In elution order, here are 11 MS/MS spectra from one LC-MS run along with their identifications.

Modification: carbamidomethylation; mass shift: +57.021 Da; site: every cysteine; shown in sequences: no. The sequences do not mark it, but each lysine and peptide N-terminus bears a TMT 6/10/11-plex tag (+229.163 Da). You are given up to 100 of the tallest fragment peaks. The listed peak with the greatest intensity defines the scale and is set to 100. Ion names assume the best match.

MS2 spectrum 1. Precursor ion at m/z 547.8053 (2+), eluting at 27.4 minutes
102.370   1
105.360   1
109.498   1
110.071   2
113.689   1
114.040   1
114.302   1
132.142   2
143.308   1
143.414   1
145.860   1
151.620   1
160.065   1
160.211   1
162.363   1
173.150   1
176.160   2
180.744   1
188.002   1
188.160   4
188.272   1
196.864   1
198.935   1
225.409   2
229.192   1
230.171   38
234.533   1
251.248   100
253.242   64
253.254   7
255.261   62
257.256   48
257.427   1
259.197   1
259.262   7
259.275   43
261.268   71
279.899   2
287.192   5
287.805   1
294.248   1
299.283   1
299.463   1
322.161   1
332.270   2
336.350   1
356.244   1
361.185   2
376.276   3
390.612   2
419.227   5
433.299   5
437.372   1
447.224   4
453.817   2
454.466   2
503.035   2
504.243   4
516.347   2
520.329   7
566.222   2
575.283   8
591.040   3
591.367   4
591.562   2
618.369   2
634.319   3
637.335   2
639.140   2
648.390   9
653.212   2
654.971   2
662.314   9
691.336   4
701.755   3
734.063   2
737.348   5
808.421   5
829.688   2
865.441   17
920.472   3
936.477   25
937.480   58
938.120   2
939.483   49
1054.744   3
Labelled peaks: [(376.276, "y1 +K"), (433.299, "y2 +G"), (520.329, "y3 +S"), (591.367, "y4 +A"), (648.390, "y5 +G"), (808.421, "y6 +C"), (287.192, "b1 +G"), (447.224, "b2 +C"), (504.243, "b3 +G"), (575.283, "b4 +A"), (662.314, "b5 +S"), (259.197, "a1"), (419.227, "a2"), (634.319, "a5"), (230.171, "tag ion")]
ID: GCGASGK
ID confidence: 90%
Elemental formula: C39[13C]8H81N11[15N]2O14S | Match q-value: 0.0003 | Protein: Dynein axonemal heavy chain 7 (MGAL_10B016039, A0A8B6FCI2) | Residues: 2368-2374 | Precursor neutral mass: 1093.596 Da | Order taken from the database: none

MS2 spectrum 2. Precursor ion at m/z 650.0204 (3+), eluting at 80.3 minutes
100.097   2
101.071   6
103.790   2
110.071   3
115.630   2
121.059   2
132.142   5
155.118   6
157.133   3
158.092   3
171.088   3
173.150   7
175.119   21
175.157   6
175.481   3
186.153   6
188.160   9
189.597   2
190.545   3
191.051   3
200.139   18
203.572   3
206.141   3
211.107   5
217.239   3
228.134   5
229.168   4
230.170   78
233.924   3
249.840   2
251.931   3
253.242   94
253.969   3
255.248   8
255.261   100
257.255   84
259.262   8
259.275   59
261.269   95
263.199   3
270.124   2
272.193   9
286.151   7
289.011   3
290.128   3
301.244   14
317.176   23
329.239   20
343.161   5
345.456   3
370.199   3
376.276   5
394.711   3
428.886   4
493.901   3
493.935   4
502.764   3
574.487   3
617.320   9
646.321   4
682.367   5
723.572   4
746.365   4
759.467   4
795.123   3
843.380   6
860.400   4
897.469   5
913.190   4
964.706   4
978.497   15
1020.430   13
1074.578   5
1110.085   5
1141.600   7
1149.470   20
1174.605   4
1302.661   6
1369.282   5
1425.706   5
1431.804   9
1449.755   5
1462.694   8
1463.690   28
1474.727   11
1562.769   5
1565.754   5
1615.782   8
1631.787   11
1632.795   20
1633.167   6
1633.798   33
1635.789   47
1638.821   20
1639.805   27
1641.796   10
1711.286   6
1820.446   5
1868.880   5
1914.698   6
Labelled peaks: [(175.119, "y1 +R"), (617.320, "y4 +QWQ"), (746.365, "y5 +E"), (860.400, "y6 +N"), (1020.430, "y7 +C"), (1149.470, "y8 +E"), (329.239, "b1 +V"), (158.092, "y1-17"), (286.151, "y2-17"), (843.380, "y6-17"), (301.244, "a1"), (101.071, "imm. Q"), (230.170, "tag ion")]
ID: VIKECNEQWQR
ID confidence: 90%
Elemental formula: C79[13C]8H140N22[15N]2O24S | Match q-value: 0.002 | Protein: Inorganic pyrophosphatase (MGAL_10B029702, A0A8B6HD25) | Residues: 268-278 | Precursor neutral mass: 1947.039 Da | Order taken from the database: I2-K3, Q8-Q10

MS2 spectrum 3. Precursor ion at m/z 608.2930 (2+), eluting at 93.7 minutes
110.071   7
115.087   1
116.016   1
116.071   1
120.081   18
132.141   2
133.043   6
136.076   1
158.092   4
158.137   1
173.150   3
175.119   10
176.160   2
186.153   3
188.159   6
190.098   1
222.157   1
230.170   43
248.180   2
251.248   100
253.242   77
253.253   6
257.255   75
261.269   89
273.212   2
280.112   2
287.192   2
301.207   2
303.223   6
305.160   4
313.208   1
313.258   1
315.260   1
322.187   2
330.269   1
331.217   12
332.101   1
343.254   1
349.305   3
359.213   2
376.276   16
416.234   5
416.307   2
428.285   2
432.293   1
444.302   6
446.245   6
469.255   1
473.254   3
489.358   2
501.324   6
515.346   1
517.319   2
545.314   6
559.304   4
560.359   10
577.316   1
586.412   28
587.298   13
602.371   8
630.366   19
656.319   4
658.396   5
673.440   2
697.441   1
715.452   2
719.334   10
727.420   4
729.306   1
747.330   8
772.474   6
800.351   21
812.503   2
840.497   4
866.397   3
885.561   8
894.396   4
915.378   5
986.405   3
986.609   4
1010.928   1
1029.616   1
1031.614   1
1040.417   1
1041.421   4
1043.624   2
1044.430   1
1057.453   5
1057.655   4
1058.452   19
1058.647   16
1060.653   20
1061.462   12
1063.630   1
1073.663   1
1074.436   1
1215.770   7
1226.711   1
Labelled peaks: [(175.119, "y1 +R"), (322.187, "y2 +F"), (469.255, "y3 +F"), (800.351, "y6 +GNC"), (915.378, "y7 +D"), (301.207, "b1 +A"), (416.234, "b2 +D"), (473.254, "b3 +G"), (587.298, "b4 +N"), (747.330, "b5 +C"), (894.396, "b6 +F"), (158.092, "y1-17"), (305.160, "y2-17"), (273.212, "a1"), (559.304, "a4"), (719.334, "a5"), (866.397, "a6"), (120.081, "imm. F"), (133.043, "imm. C(cam)"), (230.170, "tag ion")]
ID: ADGNCFFR
ID confidence: 90%
Elemental formula: C50[13C]4H79N14[15N]O15S | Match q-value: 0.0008 | Protein: ubiquitinyl hydrolase 1 (MGAL_10B029267, A0A8B6GNA6) | Residues: 75-82 | Precursor neutral mass: 1214.571 Da | Order taken from the database: none

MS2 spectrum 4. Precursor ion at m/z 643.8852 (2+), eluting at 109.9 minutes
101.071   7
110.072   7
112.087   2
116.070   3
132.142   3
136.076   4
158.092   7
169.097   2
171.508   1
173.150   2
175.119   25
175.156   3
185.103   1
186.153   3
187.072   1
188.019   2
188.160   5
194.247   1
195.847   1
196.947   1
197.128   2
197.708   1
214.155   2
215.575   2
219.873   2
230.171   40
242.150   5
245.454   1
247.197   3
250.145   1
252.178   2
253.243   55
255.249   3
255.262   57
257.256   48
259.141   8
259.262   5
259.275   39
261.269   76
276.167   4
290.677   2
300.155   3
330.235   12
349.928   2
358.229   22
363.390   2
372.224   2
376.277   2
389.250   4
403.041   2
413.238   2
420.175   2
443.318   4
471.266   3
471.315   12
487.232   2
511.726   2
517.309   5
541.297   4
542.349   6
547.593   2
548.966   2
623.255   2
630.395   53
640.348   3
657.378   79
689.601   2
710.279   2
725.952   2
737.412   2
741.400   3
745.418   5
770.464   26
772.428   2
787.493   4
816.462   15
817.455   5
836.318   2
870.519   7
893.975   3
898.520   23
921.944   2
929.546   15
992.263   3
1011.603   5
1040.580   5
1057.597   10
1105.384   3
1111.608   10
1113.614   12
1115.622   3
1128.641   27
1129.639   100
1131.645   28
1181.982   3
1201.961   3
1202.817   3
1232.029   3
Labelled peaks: [(175.119, "y1 +R"), (276.167, "y2 +T"), (389.250, "y3 +L"), (517.309, "y4 +Q"), (630.395, "y5 +I"), (745.418, "y6 +D"), (816.462, "y7 +A"), (929.546, "y8 +I"), (358.229, "b1 +Q"), (471.315, "b2 +I"), (542.349, "b3 +A"), (657.378, "b4 +D"), (770.464, "b5 +I"), (898.520, "b6 +Q"), (1011.603, "b7 +L"), (158.092, "y1-17"), (259.141, "y2-17"), (372.224, "y3-17"), (640.348, "b4-17"), (330.235, "a1"), (443.318, "a2"), (300.155, "int IAD"), (413.238, "int IADI"), (101.071, "imm. Q"), (112.087, "imm. R-17"), (230.171, "tag ion")]
ID: QIADIQLTR
ID confidence: 99%
Elemental formula: C53[13C]4H100N15[15N]O17 | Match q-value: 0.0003 | Protein: NAD(P)H oxidase (H2O2-forming) (MGAL_10B003361, A0A8B6EV54) | Residues: 859-867 | Precursor neutral mass: 1285.756 Da | Order taken from the database: none

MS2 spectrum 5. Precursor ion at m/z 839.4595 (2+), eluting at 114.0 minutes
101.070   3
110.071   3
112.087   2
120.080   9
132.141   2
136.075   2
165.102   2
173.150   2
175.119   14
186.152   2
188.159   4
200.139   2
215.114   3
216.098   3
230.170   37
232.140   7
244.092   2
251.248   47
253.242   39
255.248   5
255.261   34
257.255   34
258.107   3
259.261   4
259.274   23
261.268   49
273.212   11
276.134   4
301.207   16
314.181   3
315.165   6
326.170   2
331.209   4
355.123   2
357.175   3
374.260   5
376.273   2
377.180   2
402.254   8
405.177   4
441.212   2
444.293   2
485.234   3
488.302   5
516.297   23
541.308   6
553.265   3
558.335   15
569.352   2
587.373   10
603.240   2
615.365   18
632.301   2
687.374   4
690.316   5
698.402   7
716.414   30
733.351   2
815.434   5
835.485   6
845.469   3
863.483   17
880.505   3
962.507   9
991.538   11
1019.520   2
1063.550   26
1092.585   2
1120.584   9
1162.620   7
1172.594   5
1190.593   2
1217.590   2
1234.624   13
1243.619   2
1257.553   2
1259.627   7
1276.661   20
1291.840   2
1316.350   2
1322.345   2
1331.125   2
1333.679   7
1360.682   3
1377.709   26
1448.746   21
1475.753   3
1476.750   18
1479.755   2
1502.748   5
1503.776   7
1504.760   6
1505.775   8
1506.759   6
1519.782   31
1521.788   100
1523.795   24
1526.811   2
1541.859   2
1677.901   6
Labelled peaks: [(175.119, "y1 +R"), (232.140, "y2 +G"), (331.209, "y3 +V"), (444.293, "y4 +L"), (558.335, "y5 +N"), (687.374, "y6 +E"), (815.434, "y7 +Q"), (962.507, "y8 +F"), (1063.550, "y9 +T"), (1162.620, "y10 +V"), (1276.661, "y11 +N"), (1377.709, "y12 +T"), (301.207, "b1 +A"), (402.254, "b2 +T"), (516.297, "b3 +N"), (615.365, "b4 +V"), (716.414, "b5 +T"), (863.483, "b6 +F"), (991.538, "b7 +Q"), (1120.584, "b8 +E"), (1234.624, "b9 +N"), (215.114, "y2-17"), (314.181, "y3-17"), (541.308, "y5-17"), (1259.627, "y11-17"), (1360.682, "y12-17"), (698.402, "b5-18"), (845.469, "b6-18"), (1217.590, "b9-17"), (273.212, "a1"), (374.260, "a2"), (488.302, "a3"), (587.373, "a4"), (835.485, "a6"), (1092.585, "a8"), (1677.901, "p"), (315.165, "int TNV"), (357.175, "int ENL"), (377.180, "int TFQ"), (405.177, "int FQE"), (485.234, "int QENL"), (101.070, "imm. Q"), (112.087, "imm. R-17"), (120.080, "imm. F"), (230.170, "tag ion")]
ID: ATNVTFQENLVGR
ID confidence: 99%
Elemental formula: C70[13C]4H121N20[15N]O23 | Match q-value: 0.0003 | Protein: 3'-phosphoadenosine 5'-phosphosulfate synthase (MGAL_10B045883, A0A8B6E9E5) | Residues: 14-26 | Precursor neutral mass: 1676.904 Da | Order taken from the database: none

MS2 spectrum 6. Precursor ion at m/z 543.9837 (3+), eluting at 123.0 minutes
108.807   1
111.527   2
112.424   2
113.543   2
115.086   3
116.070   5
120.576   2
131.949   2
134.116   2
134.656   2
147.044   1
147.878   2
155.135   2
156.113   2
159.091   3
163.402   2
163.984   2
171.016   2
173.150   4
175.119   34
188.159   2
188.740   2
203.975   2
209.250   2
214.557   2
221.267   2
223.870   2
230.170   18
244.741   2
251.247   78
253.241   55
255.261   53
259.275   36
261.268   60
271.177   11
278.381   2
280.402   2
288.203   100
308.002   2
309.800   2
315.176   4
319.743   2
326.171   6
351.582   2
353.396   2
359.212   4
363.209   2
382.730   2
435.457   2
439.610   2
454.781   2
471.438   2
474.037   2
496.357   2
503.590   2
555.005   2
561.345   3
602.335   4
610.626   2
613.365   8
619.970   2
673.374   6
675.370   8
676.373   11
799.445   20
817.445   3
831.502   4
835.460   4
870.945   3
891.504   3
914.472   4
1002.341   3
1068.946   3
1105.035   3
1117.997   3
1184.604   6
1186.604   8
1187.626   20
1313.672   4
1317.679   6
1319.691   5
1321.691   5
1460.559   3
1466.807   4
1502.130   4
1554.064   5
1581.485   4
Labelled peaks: [(175.119, "y1 +R"), (288.203, "y2 +I"), (613.365, "y5 +PLD"), (799.445, "y6 +W"), (914.472, "y7 +D"), (359.212, "b1 +E"), (831.502, "b3 +KD"), (271.177, "y2-17"), (326.171, "int PLD"), (159.091, "imm. W"), (230.170, "tag ion")]
ID: EKDWPLDIR
ID confidence: 99%
Elemental formula: C69[13C]8H122N16[15N]2O20 | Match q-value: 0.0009 | Protein: Aconitate hydratase, mitochondrial (MGAL_10B008954, A0A8B6CGZ3) | Residues: 372-380 | Precursor neutral mass: 1628.929 Da | Order taken from the database: P5-D7

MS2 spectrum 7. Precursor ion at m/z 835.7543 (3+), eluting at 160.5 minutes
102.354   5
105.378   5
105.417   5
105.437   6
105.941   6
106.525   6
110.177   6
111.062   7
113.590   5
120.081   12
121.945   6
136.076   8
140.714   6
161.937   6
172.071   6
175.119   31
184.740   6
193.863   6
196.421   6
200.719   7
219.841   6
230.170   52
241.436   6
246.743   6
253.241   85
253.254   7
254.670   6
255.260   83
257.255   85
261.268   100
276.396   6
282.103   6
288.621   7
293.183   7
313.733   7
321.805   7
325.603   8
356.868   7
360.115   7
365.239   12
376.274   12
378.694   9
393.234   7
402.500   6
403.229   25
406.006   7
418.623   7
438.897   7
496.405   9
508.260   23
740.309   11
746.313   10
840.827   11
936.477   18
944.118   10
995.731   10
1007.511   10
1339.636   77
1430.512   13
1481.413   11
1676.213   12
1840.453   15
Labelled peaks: [(175.119, "y1 +R"), (403.229, "y3 +VE"), (936.477, "y8"), (1007.511, "y9 +A"), (1339.636, "y12 +SNM"), (393.234, "b1 +Y"), (508.260, "b2 +D"), (365.239, "a1"), (120.081, "imm. F"), (136.076, "imm. Y"), (230.170, "tag ion")]
ID: YDWKDSNMALFGTDVER
ID confidence: 90%
Elemental formula: C106[13C]8H171N25[15N]2O34S | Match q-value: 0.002 | Protein: Actin-modulator (MGAL_10B082711, A0A8B6HGI4) | Residues: 10-26 | Precursor neutral mass: 2504.241 Da | Order taken from the database: W3-D5, S6-M8, L10-D14, V15-E16

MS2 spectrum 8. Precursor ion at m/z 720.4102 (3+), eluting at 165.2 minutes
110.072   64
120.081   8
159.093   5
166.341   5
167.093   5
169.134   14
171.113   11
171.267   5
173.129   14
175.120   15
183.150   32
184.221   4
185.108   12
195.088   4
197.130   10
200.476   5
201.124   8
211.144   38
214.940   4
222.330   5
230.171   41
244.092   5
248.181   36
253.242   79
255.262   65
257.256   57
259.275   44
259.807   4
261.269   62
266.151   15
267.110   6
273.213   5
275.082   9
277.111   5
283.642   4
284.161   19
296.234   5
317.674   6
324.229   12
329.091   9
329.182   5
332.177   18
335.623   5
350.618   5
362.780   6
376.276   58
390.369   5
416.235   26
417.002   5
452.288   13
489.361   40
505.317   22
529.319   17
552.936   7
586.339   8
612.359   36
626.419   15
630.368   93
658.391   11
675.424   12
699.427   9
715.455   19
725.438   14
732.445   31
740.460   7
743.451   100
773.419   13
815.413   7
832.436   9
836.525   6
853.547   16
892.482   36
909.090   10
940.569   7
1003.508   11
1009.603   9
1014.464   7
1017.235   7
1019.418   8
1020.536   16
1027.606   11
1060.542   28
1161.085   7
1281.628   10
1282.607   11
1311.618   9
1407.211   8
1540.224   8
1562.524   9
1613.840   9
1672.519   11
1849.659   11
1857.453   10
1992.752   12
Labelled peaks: [(376.276, "y1 +K"), (505.317, "y2 +E"), (675.424, "y4 +GL"), (732.445, "y5 +G"), (892.482, "y6 +C"), (1020.536, "y7 +Q"), (416.235, "b2 +AD"), (529.319, "b3 +I"), (630.368, "b4 +T"), (743.451, "b5 +I"), (1003.508, "y7-17"), (612.359, "b4-18"), (725.438, "b5-18"), (273.213, "a1"), (715.455, "a5"), (266.151, "int PVS-18"), (275.082, "int CGG"), (284.161, "int PVS"), (329.182, "int SLQ"), (230.171, "tag ion")]
ID: ADITIPVSLQCGGLEK
ID confidence: 99%
Elemental formula: C89[13C]8H165N21[15N]2O29S | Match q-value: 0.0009 | Precursor neutral mass: 2158.209 Da | Order taken from the database: A1-D2, P6-L9, G13-L14

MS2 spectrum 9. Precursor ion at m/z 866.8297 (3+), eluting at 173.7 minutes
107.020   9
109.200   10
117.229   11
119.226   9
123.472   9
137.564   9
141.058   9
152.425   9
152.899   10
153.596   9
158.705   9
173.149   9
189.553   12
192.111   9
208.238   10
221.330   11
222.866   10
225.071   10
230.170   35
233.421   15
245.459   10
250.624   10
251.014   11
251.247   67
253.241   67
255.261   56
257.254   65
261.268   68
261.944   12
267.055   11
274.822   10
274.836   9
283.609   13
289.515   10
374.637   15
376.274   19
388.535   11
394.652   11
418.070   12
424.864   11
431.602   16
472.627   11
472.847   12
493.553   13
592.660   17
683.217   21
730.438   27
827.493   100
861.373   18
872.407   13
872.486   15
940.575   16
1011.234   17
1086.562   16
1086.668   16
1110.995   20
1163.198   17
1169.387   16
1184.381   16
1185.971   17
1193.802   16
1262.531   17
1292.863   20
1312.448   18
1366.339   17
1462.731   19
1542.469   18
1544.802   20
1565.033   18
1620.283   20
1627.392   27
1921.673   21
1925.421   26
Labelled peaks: [(376.274, "y1 +K"), (730.438, "y4 +PWA"), (827.493, "y5 +P"), (940.575, "y6 +L"), (861.373, "b6"), (230.170, "tag ion")]
ID: QDDGSEVKDIILPPWAK
ID confidence: 90%
Elemental formula: C110[13C]12H195N24[15N]3O34 | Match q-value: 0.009 | Protein: BEACH domain-containing protein (MGAL_10B025044, A0A8B6EES1) | Residues: 226-242 | Precursor neutral mass: 2597.467 Da | Order taken from the database: Q1-E6, V7-I11, P14-A16

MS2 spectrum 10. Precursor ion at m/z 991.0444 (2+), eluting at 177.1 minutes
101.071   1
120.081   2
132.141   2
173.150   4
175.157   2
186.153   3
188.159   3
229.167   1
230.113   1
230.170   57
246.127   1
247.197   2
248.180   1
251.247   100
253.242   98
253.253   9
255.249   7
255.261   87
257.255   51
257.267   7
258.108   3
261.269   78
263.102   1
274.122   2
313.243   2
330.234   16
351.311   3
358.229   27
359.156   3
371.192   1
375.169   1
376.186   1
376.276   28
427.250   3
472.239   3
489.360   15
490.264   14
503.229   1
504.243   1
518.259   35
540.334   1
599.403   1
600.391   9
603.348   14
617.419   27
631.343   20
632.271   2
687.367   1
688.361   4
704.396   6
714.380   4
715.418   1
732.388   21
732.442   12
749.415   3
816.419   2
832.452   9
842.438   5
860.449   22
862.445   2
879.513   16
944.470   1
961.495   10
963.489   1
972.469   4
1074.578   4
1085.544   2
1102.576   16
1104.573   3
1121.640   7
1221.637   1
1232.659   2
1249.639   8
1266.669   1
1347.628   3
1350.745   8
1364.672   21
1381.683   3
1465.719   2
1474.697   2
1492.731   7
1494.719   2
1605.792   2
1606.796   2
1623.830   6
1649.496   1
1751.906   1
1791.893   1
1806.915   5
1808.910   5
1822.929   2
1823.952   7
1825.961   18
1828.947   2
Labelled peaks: [(376.276, "y1 +K"), (489.360, "y2 +L"), (617.419, "y3 +Q"), (732.442, "y4 +D"), (879.513, "y5 +F"), (1121.640, "y7 +EL"), (1350.745, "y9 +TQ"), (358.229, "b1 +Q"), (518.259, "b2 +C"), (631.343, "b3 +L"), (732.388, "b4 +T"), (860.449, "b5 +Q"), (1102.576, "b7 +EL"), (1249.639, "b8 +F"), (1364.672, "b9 +D"), (1492.731, "b10 +Q"), (599.403, "y3-18"), (600.391, "y3-17"), (715.418, "y4-17"), (714.380, "b4-18"), (842.438, "b5-18"), (972.469, "b6-17"), (1085.544, "b7-17"), (330.234, "a1"), (490.264, "a2"), (603.348, "a3"), (704.396, "a4"), (832.452, "a5"), (1074.578, "a7"), (359.156, "int TQE"), (371.192, "int QEL"), (375.169, "int CLT"), (376.186, "int LFD"), (472.239, "int LTQE"), (503.229, "int CLTQ"), (504.243, "int LFDQ"), (101.071, "imm. Q"), (120.081, "imm. F"), (230.170, "tag ion")]
ID: QCLTQELFDQLK
ID confidence: 99%
Elemental formula: C82[13C]8H147N19[15N]2O26S | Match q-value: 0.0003 | Protein: Arginine kinase (MGAL_10B039074, A0A8B6G3L2) | Residues: 45-56 | Precursor neutral mass: 1980.074 Da | Order taken from the database: E6-L7

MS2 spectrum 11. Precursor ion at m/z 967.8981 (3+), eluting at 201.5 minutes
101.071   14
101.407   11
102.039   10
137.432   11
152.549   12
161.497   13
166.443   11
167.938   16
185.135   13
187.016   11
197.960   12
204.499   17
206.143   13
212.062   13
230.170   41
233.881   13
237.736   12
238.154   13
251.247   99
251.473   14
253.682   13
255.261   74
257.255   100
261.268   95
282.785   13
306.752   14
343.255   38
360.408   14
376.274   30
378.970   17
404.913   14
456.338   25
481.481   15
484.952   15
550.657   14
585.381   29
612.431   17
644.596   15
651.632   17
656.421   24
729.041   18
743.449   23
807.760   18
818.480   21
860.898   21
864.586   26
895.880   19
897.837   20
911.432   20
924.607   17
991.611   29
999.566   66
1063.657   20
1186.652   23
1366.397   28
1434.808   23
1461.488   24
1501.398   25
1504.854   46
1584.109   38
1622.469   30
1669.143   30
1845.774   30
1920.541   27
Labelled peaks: [(376.274, "y1 +K"), (991.611, "y4 +EKE"), (1504.854, "y9"), (343.255, "b1 +L"), (456.338, "b2 +I"), (585.381, "b3 +E"), (656.421, "b4 +A"), (743.449, "b5 +S"), (999.566, "b7 +QQ"), (101.071, "imm. Q"), (230.170, "tag ion")]
ID: LIEASQQVSVLAEELAEKEK
ID confidence: 90%
Elemental formula: C120[13C]12H224N27[15N]3O41 | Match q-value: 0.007 | Protein: Dynein heavy chain, axonemal (MGAL_10B002493, A0A8B6FN07) | Residues: 2551-2570 | Precursor neutral mass: 2900.672 Da | Order taken from the database: V8-L11, A12-A16, E17-E19

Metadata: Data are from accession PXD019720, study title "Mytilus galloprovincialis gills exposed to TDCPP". The specimen is from Mytilus galloprovincialis. Sample details: run type: fraction series; material: gills; mixed conditions: control, solvent control (acetone) and TDCPP 10 µg/L at 7 and 28 days; extract: high pH reversed-phase peptide fraction; fraction: fraction 5. Protein digestion was performed with trypsin. For these measurements the instrument was LTQ Orbitrap Elite.